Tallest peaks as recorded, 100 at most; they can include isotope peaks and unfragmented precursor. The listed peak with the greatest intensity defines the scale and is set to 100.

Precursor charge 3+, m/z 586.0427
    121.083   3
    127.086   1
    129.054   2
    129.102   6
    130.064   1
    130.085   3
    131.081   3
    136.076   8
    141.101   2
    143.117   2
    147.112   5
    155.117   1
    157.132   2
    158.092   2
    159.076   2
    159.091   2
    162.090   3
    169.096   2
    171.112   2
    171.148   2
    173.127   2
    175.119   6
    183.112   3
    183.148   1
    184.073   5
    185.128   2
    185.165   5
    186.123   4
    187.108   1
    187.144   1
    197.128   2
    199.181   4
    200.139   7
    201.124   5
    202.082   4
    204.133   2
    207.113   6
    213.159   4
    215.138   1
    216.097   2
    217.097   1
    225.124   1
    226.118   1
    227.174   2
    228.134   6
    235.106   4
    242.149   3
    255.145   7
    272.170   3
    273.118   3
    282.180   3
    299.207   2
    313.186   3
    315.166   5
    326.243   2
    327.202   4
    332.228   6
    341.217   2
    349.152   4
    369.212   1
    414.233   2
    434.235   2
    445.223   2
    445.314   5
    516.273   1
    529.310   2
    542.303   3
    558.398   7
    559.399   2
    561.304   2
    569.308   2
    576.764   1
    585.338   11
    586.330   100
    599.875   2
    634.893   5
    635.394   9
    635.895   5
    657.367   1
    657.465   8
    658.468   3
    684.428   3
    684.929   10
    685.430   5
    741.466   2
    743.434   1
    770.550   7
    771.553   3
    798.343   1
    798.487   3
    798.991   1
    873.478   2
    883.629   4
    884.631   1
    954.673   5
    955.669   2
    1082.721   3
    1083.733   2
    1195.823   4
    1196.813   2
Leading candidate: FSNLVLQALLVLLK(cam)K
Match probability: 0.70
Precursor neutral mass: 1755.106 Da
Ion assignments:
y5	657.465
y4	558.398
y6	770.550
y2	332.228
a2	207.113
y1-H2O	129.102
y8	954.673
y1	147.112
y3	445.314
internal SNL	315.166
y7	883.629
b3	349.152
b2	235.106
y10	1195.823
internal NLV	327.202
internal LQA	313.186
y9	1082.721
y6 isotope	771.553
y1-NH3	130.085
y5 isotope	658.468
internal VLQ	341.217
y8 isotope	955.669
internal LVL	326.243
b8	873.478
y4 isotope	559.399
b5	561.304
internal SNLV	414.233
y9 isotope	1083.733
y7 isotope	884.631
b2-H2O	217.097
b6-NH3	657.367

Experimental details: The analysed material came from Mus musculus. Sample details: genotype: wild type. The proteins had been digested by trypsin. Instrument: Q Exactive Plus; fragmentation: HCD.